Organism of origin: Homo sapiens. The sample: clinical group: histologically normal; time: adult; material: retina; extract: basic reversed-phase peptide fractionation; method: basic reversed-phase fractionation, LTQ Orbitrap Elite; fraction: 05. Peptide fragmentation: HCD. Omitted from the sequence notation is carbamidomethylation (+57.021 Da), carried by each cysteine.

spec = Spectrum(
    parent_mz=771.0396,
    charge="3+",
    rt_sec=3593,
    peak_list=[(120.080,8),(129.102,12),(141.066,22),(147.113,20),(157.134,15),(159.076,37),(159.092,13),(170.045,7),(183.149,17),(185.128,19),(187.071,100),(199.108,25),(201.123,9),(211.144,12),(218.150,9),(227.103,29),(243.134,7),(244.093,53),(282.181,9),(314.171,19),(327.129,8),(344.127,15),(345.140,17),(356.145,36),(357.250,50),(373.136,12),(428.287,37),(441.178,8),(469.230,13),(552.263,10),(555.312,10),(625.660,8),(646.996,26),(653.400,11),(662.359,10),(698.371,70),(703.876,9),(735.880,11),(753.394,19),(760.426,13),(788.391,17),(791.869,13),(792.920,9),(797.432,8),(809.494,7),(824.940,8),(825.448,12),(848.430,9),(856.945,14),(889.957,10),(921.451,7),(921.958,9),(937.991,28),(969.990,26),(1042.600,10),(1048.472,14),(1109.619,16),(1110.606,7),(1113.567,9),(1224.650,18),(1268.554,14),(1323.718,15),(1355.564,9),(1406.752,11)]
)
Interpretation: GEGEPEELM(ox)VDNWRPAQPLK (high, 98%)
Modified residues: oxidation on M9
Elemental formula: C100H155N27O34S
Calculated mass: 2310.0950 Da
Precursor error: +0.8 ppm
Bonds covered: 12 of 19
Residues the ladder does not order: G1-E2, P5-E6, E7-L8, N12-W13, P15-Q17, P18-L19
Annotation:
y1-H2O+ 129.102
y1+ 147.113
a2+ 159.076
immonium W 159.092
b2+ 187.071
b3+ 244.093
a4+ 345.140
internal EPE 356.145
y3+ 357.250
b4+ 373.136
internal PEEL 469.230
y9++ 555.312
y6+ 653.400
y11++ 662.359
y12-CH4SO++ 703.876
y12++ 735.880
y7+ 809.494
y14-CH4SO++ 824.940
y14-CH4SO++ isotope 825.448
y14-NH3++ 848.430
y14++ 856.945
y16-CH4SO++ 937.991
y16++ 969.990
y9+ 1109.619
y10+ 1224.650
y11+ 1323.718
y12-CH4SO+ 1406.752